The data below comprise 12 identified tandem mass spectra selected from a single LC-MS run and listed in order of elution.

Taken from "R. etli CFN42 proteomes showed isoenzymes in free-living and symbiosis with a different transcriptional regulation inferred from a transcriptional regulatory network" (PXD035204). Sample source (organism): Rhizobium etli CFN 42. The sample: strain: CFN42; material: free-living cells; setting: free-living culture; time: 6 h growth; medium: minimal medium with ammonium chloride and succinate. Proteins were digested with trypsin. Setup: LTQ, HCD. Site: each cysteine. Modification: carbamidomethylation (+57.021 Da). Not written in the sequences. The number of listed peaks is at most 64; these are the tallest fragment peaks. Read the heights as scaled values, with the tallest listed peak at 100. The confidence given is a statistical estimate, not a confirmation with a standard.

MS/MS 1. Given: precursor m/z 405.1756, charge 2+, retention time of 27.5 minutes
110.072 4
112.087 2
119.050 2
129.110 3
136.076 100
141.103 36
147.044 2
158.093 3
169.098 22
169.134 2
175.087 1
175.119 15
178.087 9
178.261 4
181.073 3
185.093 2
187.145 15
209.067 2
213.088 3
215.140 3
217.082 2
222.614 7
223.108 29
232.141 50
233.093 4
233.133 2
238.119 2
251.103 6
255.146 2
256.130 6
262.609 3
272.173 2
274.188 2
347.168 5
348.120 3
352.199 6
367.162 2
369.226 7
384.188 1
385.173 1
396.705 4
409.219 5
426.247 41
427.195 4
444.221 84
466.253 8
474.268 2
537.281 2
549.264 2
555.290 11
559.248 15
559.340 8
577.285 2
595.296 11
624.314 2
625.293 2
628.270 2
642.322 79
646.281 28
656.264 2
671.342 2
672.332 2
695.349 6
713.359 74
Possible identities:
1. YSDPDGR (99%)
Error: +1.9 ppm
Protein match: Probable SAM-dependent methyltransferase protein (RHE_CH03764, Q2K3S3)
Protein positions: 243-249
Order taken from the database: none
Peak labels:
y1+	175.119
y2+	232.141
y3+	347.168
y4+	444.221
y4++	222.614
y5+	559.248
y6+	646.281
b2+	251.103
y1-NH3+	158.093
y4-NH3+	427.195
y6-H2O+	628.270
b2-H2O+	233.093
b3-H2O+	348.120
a2+	223.108
int DP-CO	185.093
int DP	213.088
imm. R-NH3	112.087
imm. Y	136.076

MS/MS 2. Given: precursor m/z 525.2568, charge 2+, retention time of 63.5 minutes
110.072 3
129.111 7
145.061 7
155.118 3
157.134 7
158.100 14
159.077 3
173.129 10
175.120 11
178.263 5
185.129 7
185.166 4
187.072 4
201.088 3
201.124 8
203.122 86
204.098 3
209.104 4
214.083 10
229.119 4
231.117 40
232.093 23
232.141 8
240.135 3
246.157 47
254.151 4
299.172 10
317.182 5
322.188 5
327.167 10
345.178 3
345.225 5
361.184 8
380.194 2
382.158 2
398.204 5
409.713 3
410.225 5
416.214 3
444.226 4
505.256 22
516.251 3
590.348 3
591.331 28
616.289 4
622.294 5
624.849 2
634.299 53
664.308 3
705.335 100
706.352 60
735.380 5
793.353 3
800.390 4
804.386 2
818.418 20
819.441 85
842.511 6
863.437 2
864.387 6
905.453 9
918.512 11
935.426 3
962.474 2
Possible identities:
1. SGSLAECLGR (99%)
Error: +1.8 ppm
Protein match: 3-hydroxyisobutyryl-CoA hydrolase (RHE_CH00571, Q2KCP7)
Protein positions: 284-293
Order taken from the database: none
Peak labels:
y1+	175.120
y2+	232.141
y3+	345.225
y4+	505.256
y5+	634.299
y6+	705.335
y7+	818.418
y7++	409.713
y8+	905.453
y9+	962.474
b2+	145.061
b3+	232.093
b4+	345.178
b5+	416.214
y5-H2O+	616.289
y8-H2O++	444.226
b3-H2O+	214.083
b4-H2O+	327.167
b5-H2O+	398.204
a3+	204.098
a4+	317.182
parent-H2O++	516.251

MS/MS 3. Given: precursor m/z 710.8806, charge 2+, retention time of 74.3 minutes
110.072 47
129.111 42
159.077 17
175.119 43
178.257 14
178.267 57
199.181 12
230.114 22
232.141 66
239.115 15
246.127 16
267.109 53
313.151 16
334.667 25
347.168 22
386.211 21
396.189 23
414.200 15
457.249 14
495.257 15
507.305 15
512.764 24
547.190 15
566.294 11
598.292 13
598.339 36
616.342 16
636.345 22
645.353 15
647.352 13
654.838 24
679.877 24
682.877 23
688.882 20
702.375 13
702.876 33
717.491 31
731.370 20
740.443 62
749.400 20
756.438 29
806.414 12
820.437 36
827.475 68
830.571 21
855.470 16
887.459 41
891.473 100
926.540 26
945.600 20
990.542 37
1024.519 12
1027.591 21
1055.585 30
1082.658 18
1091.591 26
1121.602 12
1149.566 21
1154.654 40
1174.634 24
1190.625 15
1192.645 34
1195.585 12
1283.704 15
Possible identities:
1. HEVTVDPAIAAAAR (90%)
Error: -0.3 ppm
Protein match: Quinolinate synthase (nadA, Q2JZX8)
Protein positions: 301-314
Order taken from the database: T4-V5, P7-A13
Peak labels:
y1+	175.119
y8+	740.443
y9+	855.470
y11+	1055.585
y12+	1154.654
y13+	1283.704
b2+	267.109
b5+	566.294
a2+	239.115
parent-NH3++	702.375
imm. H	110.072

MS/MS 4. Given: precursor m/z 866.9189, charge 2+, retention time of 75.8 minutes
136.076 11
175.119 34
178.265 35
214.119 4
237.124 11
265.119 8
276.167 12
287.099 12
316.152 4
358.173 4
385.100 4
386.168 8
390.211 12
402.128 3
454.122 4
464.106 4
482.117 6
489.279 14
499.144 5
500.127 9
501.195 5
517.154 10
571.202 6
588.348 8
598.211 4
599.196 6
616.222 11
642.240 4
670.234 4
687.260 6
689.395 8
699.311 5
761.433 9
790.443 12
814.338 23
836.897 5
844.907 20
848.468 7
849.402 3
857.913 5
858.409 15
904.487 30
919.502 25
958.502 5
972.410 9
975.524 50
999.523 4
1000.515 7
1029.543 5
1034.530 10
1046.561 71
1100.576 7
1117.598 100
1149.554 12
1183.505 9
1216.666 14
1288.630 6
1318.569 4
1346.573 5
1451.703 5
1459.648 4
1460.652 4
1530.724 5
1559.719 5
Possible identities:
1. TYYRDDASPNYIVR (99%)
Error: +0.9 ppm
Protein match: Probable glycosyltransferase protein (RHE_CH01319, Q2KAL2)
Protein positions: 316-329
Order taken from the database: T1-Y2, Y3-R4, P9-N10
Peak labels:
y1+	175.119
y6+	761.433
y7+	848.468
y8+	919.502
y9+	1034.530
y10+	1149.554
b2+	265.119
b5+	699.311
b6+	814.338
b8+	972.410
b10+	1183.505
b11+	1346.573
b12+	1459.648
y11-NH3+	1288.630
y12-NH3+	1451.703
a2+	237.124
a11+	1318.569
parent-H2O++	857.913
parent-NH3++	858.409
imm. Y	136.076
b12+ isotope	1460.652
Probable co-eluting peptide: DDNGNVAAANTTVVNTR/2 at m/z 866.42, with y2+ 276.167, y3+ 390.211, b4+ 402.128, y4+ 489.279, y5+ 588.348, y6+ 689.395, y7+ 790.443, y8+ 904.487, y9+ 975.524, y10+ 1046.561, y11+ 1117.598, y12+ 1216.666

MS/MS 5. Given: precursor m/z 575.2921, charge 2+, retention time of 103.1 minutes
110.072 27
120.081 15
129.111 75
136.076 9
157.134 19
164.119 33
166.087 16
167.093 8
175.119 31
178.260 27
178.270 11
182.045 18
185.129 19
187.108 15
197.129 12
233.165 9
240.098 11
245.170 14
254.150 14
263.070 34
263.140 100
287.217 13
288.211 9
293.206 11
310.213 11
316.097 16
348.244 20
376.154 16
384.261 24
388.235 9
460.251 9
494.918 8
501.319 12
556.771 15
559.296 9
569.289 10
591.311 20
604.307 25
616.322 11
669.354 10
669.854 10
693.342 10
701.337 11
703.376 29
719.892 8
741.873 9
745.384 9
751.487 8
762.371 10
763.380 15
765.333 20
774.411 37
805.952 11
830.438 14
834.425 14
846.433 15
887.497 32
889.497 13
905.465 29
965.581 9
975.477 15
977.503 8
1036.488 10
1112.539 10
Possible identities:
1. ISAIWQEM[+15.9949]R (90%)
Error: +4.2 ppm
Protein match: Succinate dehydrogenase flavoprotein subunit (sdhA, Q2K3E5)
Protein positions: 500-508
Order taken from the database: S2-I4, W5-M8
Peak labels:
y1+	175.119
y5+	765.333
y8+	1036.488
b8+	975.477
y5-CH4SO+	701.337
b3-H2O+	254.150

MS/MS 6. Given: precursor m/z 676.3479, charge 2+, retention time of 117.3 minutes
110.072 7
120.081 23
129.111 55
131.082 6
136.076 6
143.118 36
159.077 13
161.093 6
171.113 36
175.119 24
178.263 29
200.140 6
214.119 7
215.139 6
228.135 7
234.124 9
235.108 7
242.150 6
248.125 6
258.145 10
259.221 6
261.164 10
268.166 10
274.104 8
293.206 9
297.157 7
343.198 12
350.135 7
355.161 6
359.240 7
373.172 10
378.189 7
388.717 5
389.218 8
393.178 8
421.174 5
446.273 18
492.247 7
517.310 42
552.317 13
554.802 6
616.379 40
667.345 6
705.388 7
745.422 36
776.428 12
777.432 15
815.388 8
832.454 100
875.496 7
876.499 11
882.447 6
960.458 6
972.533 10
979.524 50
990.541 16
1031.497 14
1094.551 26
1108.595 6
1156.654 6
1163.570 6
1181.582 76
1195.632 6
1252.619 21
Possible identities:
1. VASDFSEVASAIR (99%)
Error: +2.4 ppm
Protein match: CpaC pilus assembly Q protein (pilQ, Q2K0U6)
Protein positions: 117-129
Order taken from the database: A11-I12
Peak labels:
y1+	175.119
y3+	359.240
y4+	446.273
y5+	517.310
y6+	616.379
y7+	745.422
y8+	832.454
y9+	979.524
y10+	1094.551
y11+	1181.582
y12+	1252.619
b2+	171.113
b3+	258.145
b4+	373.172
y11-H2O+	1163.570
b4-H2O+	355.161
a2+	143.118
parent-H2O++	667.345
int AS-CO	131.082
int AS	159.077
int FS	235.108
int ASD	274.104
int ASAI	343.198
int SDF	350.135
int ASDF	421.174
imm. F	120.081

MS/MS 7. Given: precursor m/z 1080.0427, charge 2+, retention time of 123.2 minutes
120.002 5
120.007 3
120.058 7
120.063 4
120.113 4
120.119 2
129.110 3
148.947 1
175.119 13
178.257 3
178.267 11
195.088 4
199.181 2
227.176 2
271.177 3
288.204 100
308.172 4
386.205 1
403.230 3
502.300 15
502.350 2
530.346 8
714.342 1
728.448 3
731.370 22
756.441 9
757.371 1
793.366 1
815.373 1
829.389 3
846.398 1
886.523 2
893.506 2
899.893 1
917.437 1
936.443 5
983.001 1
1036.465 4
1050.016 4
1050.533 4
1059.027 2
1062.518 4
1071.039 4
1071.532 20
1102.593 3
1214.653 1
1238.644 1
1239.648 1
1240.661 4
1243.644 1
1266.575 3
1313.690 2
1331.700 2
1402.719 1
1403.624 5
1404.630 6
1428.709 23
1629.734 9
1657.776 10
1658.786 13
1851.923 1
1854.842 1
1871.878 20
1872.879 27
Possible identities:
1. LLFRPEHWYADNDVDLR (99%)
Error: +5.2 ppm
Protein match: Probable ferredoxin reductase protein (RHE_CH01347, Q2KAI5)
Protein positions: 60-76
Order taken from the database: F3-R4, P5-E6, W8-Y9, N12-D13
Peak labels:
y1+	175.119
y2+	288.204
y3+	403.230
y4+	502.300
y6+	731.370
y7+	846.398
y8+	917.437
y10+	1266.575
y13+	1629.734
y13++	815.373
b2+	227.176
b4+	530.346
b6+	756.441
b7+	893.506
b10+	1313.690
b11+	1428.709
b13+	1657.776
b13++	829.389
b15+	1871.878
b15++	936.443
y2-NH3+	271.177
y3-NH3+	386.205
y6-NH3+	714.342
b15-NH3+	1854.842
a2+	199.181
a4+	502.350
a6+	728.448
parent-H2O++	1071.039
parent-NH3++	1071.532
b13+ isotope	1658.786
b15+ isotope	1872.879

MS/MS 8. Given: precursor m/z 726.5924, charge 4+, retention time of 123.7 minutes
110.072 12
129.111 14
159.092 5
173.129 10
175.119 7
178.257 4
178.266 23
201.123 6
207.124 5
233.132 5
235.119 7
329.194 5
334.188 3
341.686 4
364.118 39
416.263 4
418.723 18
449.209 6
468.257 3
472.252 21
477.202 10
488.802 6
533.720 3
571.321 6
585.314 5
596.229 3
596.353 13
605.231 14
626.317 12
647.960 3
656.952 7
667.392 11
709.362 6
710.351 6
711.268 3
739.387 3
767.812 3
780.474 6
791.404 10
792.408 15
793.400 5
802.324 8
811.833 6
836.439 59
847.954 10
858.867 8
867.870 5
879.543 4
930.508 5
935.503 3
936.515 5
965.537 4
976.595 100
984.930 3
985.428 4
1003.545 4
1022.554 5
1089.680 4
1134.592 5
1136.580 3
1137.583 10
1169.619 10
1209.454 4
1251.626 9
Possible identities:
1. SDWHGWMGHDPDISLPHVPGHELAGR (90%)
Error: +1.6 ppm
Protein match: Probable alcohol dehydrogenase protein (RHE_CH01189, Q2KAZ2)
Protein positions: 40-65
Order taken from the database: S1-D10, P11-D12, S14-L15, P16-H17, H21-E22, L23-G25
Peak labels:
y1+	175.119
y4+	416.263
y6++	341.686
y7+	739.387
y8+	836.439
y8++	418.723
y9+	935.503
y9++	468.257
y11+	1169.619
y11++	585.314
y16++	847.954
b10+	1209.454
b10++	605.231
b12++	711.268
b13++	767.812
b15++	867.870
b17++	984.930
b17+++	656.952
b10-H2O++	596.229
b14-H2O++	802.324
b15-H2O++	858.867
int PHV	334.188
imm. H	110.072
imm. W	159.092
b17++ isotope	985.428
Probable co-eluting peptide: SEM[+15.9949]IPVIAPVAPGR/2 at m/z 726.90, with y3+ 329.194, b3+ 364.118, b4+ 477.202, y6+ 596.353, y7+ 667.392, y8+ 780.474, y9+ 879.543, y10+ 976.595, y11+ 1089.680

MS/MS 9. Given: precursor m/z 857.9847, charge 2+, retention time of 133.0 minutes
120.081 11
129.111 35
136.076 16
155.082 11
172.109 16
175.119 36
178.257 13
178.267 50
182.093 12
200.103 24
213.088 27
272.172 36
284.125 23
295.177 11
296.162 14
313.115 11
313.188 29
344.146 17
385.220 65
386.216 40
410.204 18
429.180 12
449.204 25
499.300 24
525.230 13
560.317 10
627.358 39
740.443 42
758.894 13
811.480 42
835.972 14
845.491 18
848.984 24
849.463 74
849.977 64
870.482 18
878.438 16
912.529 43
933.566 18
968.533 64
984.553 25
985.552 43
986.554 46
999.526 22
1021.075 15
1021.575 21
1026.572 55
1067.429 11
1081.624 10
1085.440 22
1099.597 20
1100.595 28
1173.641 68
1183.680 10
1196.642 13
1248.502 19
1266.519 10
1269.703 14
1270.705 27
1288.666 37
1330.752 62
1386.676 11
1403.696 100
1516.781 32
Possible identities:
1. RLDFTVIGPAVNVASR (90%)
Error: +1.3 ppm
Protein match: Adenylate cyclase protein (cyaG2, Q2K3W7)
Protein positions: 341-356
Order taken from the database: R1-D3, T5-I7, G8-S15
Peak labels:
y1+	175.119
y9+	870.482
y12+	1183.680
y13+	1330.752
b3+	385.220
b7+	845.491
y6-H2O+	627.358
parent-H2O++	848.984
imm. F	120.081

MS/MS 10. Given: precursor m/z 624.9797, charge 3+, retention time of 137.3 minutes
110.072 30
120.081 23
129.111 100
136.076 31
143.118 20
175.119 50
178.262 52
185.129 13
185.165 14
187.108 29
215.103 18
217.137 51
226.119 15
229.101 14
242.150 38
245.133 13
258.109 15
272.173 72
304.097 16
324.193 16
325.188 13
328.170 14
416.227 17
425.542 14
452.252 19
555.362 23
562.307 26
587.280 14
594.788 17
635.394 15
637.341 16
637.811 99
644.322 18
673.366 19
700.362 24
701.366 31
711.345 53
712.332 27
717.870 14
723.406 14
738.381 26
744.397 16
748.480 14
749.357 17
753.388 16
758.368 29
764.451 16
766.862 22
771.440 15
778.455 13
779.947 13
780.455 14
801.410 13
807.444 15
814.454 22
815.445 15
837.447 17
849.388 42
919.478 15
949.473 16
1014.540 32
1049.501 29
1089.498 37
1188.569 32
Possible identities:
1. [-17.0265]-QVIQFPQSIHYSSAER (90%)
Error: +0.4 ppm
Protein match: Exopolysaccharide polymerization protein (pssK, Q2K5A5)
Protein positions: 116-131
Order taken from the database: Q1-I3, P6-Q7, S8-I9, Y11-E15
Peak labels:
y1+	175.119
y6+	712.332
y7+	849.388
y9+	1049.501
y11++	637.811
y12++	711.345
b3+	324.193
b4+	452.252
y13-NH3++	766.862
imm. H	110.072
imm. F	120.081
imm. Y	136.076

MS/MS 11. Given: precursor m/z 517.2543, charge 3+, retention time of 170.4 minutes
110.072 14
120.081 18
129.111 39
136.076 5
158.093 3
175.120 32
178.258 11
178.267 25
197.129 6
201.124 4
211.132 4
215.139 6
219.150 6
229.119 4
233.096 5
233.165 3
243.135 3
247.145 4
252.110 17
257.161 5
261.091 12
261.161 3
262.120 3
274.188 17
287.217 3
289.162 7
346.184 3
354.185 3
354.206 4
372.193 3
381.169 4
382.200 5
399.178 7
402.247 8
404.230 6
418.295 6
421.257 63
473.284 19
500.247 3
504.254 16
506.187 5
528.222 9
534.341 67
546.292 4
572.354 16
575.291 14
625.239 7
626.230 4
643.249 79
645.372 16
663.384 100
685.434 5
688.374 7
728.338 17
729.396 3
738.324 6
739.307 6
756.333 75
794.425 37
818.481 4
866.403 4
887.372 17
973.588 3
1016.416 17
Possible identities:
1. HNFEDLMEIFVR (99%)
Error: +1.0 ppm
Protein match: Probable molecular chaperone heat shock protein, Hsp70 family (RHE_CH01303, Q2KAM8)
Protein positions: 100-111
Order taken from the database: H1-N2
Peak labels:
y1+	175.120
y2+	274.188
y3+	421.257
y3++	211.132
y4+	534.341
y5+	663.384
y6+	794.425
b2+	252.110
b3+	399.178
b4+	528.222
b5+	643.249
b6+	756.333
b7+	887.372
b8+	1016.416
y1-NH3+	158.093
y2-NH3+	257.161
y3-NH3+	404.230
y5-H2O+	645.372
b3-H2O+	381.169
b5-H2O+	625.239
b6-H2O+	738.324
b6-NH3+	739.307
a6+	728.338
int DL-CO	201.124
int EI-CO	215.139
int FV-CO	219.150
int DL	229.119
int ME-CO	233.096
int IF-CO	233.165
int EI	243.135
int FV	247.145
int ME	261.091
int IF	261.161
int NF	262.120
int NFED	506.187
imm. H	110.072
imm. F	120.081

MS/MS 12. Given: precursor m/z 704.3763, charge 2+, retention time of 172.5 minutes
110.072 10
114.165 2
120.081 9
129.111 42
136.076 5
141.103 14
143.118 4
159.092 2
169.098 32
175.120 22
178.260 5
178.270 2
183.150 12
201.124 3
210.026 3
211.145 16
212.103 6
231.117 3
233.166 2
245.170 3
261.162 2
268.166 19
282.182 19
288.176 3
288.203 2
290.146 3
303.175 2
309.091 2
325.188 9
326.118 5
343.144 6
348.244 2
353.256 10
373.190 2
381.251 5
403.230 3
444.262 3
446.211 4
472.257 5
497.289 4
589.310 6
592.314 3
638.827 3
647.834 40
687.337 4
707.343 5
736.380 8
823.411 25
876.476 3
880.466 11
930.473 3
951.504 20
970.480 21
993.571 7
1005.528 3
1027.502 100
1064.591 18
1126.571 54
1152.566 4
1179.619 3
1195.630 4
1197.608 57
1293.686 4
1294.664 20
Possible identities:
1. IPAVGFSFWLDR (99%)
Error: +2.4 ppm
Protein match: ATP phosphoribosyltransferase regulatory subunit (hisZ, Q2KC03)
Protein positions: 354-365
Order taken from the database: none
Peak labels:
y1+	175.120
y2+	290.146
y3+	403.230
y4+	589.310
y5+	736.380
y6+	823.411
y7+	970.480
y8+	1027.502
y9+	1126.571
y10+	1197.608
y11+	1294.664
y11++	647.834
b2+	211.145
b3+	282.182
b4+	381.251
b9+	1005.528
y11-H2O++	638.827
a2+	183.150
a4+	353.256
int PA-CO	141.103
int PA	169.098
int PAV	268.166
int PAVG	325.188
int PAVGF	472.257
imm. F	120.081
imm. W	159.092